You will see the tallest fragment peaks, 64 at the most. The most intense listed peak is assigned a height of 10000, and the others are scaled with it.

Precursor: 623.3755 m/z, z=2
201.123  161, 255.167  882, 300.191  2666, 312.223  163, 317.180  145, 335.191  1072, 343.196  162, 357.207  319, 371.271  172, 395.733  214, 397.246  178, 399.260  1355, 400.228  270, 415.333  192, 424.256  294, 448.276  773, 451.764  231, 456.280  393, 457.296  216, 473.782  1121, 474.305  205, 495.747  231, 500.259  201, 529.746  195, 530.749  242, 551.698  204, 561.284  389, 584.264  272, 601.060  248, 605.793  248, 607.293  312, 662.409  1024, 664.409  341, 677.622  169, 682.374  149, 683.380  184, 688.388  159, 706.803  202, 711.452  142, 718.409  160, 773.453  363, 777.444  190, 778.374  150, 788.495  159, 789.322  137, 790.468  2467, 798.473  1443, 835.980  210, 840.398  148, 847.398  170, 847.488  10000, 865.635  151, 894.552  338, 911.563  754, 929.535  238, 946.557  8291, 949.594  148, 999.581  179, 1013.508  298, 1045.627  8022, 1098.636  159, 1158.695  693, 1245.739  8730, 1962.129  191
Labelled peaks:
mz,ion
335.19,y3 +STK
448.28,y4 +I
662.41,y5 +K(hib)
790.47,y6 +Q
395.73,y6²⁺
847.49,y7 +G
946.56,y8 +V
473.78,y8²⁺
1045.63,y9 +V
201.12,b2 +SL
300.19,b3 +V
399.26,b4 +V
456.28,b5 +G
798.47,b7 +QK(hib)
911.56,b8 +I
317.18,y3-H2O
929.54,y8-NH3
1245.74,parent
343.20,int QK(hib)
Match: SLVVGQK(hib)ISTK [fairly confident, 90%]
Mods: hydroxyisobutyrylation on K7
Elemental formula: C55H100N14O18
Backbone bonds with an ion: 7 of 10
Precursor neutral mass: 1244.736 Da
Order taken from the database: S1-L2, S9-K11

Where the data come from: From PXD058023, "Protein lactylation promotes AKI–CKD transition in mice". The sample was taken from Mus musculus. Conditions of this sample: material: kidney. Proteins were proteolysed with trypsin. The measurements were made on timsTOF Pro. Charge deconvolution was applied to those fragments whose charge was readable.